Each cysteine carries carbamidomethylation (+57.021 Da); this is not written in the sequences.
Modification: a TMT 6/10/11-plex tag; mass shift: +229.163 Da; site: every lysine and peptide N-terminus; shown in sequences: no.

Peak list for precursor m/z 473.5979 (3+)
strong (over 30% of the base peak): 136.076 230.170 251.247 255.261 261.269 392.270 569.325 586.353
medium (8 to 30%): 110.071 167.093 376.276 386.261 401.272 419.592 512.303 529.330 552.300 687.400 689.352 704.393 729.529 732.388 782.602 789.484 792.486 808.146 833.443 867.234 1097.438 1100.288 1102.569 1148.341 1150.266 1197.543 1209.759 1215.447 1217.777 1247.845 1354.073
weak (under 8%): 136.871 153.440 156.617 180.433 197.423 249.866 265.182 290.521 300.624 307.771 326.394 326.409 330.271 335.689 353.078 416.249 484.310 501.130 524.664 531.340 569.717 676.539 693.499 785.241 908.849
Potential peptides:
* GPQGYTGH[Oxidation]K [90%]
Modifications: oxidation on H8; Theoretical neutral mass: 1417.7720 Da; Source protein: Uncharacterized protein (MGAL_10B003274, A0A8B6EZW5); Observed mass: 1417.772 Da; Order taken from the database: G1-Q3
Peak identities: 376.276 y(1); 529.330 y(2); 586.353 y(3); 687.400 y(4); 512.303 b(3); 569.325 b(4); 732.388 b(5); 833.443 b(6); 335.689 y(4)-NH3 2+; 552.300 b(4)-NH3; 484.310 a(3); 704.393 a(5); 110.071 imm(H); 136.076 imm(Y); 230.170 cleaved tag

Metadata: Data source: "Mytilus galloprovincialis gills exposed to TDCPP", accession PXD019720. The sample analysed here came from Mytilus galloprovincialis. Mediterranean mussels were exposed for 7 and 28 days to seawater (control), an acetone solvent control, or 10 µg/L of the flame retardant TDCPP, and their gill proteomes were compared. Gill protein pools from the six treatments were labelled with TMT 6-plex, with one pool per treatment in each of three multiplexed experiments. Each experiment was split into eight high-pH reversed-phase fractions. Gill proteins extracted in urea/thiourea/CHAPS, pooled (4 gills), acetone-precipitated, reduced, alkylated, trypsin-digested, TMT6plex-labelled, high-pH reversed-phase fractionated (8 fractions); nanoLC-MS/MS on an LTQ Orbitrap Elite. Sample conditions: run type: fraction series; material: gills; mixed conditions: control, solvent control (acetone) and TDCPP 10 µg/L at 7 and 28 days; extract: high pH reversed-phase peptide fraction; fraction: fraction 4. The enzyme used for digestion was trypsin. Measured on LTQ Orbitrap Elite.